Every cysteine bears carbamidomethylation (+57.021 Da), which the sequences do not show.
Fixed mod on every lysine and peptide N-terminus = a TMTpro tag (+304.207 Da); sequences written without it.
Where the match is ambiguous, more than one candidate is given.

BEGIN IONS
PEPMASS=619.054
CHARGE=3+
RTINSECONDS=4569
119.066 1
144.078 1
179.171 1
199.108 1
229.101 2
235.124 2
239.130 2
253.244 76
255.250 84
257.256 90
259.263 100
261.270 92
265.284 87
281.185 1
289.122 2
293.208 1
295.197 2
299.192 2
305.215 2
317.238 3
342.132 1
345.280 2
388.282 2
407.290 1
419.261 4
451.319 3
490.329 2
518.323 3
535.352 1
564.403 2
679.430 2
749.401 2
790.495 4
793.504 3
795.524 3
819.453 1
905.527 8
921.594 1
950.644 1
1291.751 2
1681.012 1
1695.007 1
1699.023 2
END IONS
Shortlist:
1) NVKPEDIK (0.90)
Modifications: only the fixed ones
Calculated monoisotopic mass: 1854.1396 Da
Intensity explained: 5%
Bonds covered: 6 of 7
Observed mass: 1854.140 Da
Residues whose order the peaks leave open: P4-E5
Fragment matches: whole tag = 305.22, b1 = 419.26, y1 = 451.32, a2 = 490.33, b2 = 518.32, y2 = 564.40, y3 = 679.43, y5 = 905.53, b6 = 1291.75

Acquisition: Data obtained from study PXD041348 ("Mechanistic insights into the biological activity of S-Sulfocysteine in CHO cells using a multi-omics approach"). Sample from Cricetulus griseus. Recorded for this sample: run type: fraction series; strain: CHO-K1 GS; material: cells; extract: tryptic peptides, high pH reversed-phase fraction; fraction: fraction 3. The sample was digested using trypsin. The spectra were recorded on timsTOF Pro.